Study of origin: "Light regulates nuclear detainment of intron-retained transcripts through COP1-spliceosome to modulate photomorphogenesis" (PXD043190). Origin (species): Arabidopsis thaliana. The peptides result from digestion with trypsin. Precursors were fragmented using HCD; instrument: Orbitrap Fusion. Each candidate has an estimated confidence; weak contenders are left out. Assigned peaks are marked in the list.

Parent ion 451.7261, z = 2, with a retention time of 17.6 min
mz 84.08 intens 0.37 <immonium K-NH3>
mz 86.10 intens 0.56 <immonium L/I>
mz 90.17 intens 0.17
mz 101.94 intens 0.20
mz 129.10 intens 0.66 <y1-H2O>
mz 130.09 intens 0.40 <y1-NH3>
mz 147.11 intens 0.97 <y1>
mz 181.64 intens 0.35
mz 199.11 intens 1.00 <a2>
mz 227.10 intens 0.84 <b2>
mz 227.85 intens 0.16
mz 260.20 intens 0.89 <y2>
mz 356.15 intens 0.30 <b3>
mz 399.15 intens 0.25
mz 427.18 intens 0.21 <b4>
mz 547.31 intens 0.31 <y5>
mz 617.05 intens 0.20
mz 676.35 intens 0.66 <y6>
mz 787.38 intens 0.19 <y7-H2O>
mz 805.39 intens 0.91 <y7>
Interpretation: PEEASELK - confident
Elemental formula: C38H63N9O16 | Mass error: -1.8 ppm | Intensity explained: 86% | Bonds covered: 6 of 7 | Measured neutral mass: 901.438 Da